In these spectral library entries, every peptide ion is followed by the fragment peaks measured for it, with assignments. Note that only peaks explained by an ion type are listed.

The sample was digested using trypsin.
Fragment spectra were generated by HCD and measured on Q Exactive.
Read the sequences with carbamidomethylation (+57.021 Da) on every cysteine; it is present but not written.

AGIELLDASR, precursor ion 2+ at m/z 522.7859
84.045, 3 imm. E-H2O | 86.097, 100 imm. L/I | 101.071, 4 a2 | 102.055, 3 imm. E |
129.065, 4 b2 | 143.117, 8 int GI-CO | 171.112, 5 int GI | 175.118, 7 y1 |
214.154, 5 a3 | 215.138, 8 int IE-CO | 242.148, 15 b3 | 243.132, 12 int IE |
262.149, 3 y2 | 281.151, 2 y5++ | 300.153, 5 int GIE | 333.186, 17 y3 |
343.196, 5 a4 | 353.179, 3 b4-H2O | 356.216, 3 int IEL | 371.191, 11 b4 |
413.238, 1 int GIEL | 448.212, 28 y4 | 456.279, 5 a5 | 484.275, 5 b5 |
514.273, 4 precursor-NH3++ | 561.296, 42 y5 | 674.379, 44 y6 | 785.412, 8 y7-H2O |
803.421, 43 y7 | 916.502, 1 y8
Conf.: very high, 99%

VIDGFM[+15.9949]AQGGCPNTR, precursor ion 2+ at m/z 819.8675
120.080, 14 imm. F | 175.118, 24 y1 | 185.164, 63 a2 | 213.159, 25 b2 |
219.079, 12 int M[+15.9949]A | 229.117, 10 int ID | 276.166, 14 y2 | 320.122, 23 int DGF |
328.184, 12 b3 | 467.157, 22 int DGFM[+15.9949] | 487.260, 100 y4 | 504.279, 12 a5 |
532.278, 10 b5 | 554.236, 10 y10++ | 647.288, 27 y5 | 679.305, 11 b6 |
704.311, 32 y6 | 787.867, 27 precursor-CH4SO++ | 872.360, 12 y8-NH3 | 889.389, 80 y8 |
943.402, 10 y9-NH3 | 960.425, 100 y9 | 1043.459, 26 y10-CH4SO | 1107.460, 49 y10 |
1254.528, 11 y11 | 1311.555, 18 y12 | 1362.573, 21 y13-CH4SO | 1426.576, 41 y13
Conf.: very high, 99%

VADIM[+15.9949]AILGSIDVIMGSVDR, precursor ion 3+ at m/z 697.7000
175.118, 37 y1 | 286.138, 9 b3 | 373.171, 11 int GSID | 389.213, 11 y3 |
476.242, 12 y4 | 533.266, 100 y5 | 617.288, 17 b6 | 664.305, 95 y6 |
730.380, 45 b7 | 777.389, 68 y7 | 843.465, 22 b8 | 876.456, 14 y8 |
969.502, 9 b10-H2O | 987.509, 5 b10 | 988.515, 5 b10 13C | 991.482, 26 y9 |
1082.580, 5 b11-H2O | 1215.619, 21 b12
Conf.: very high, 99%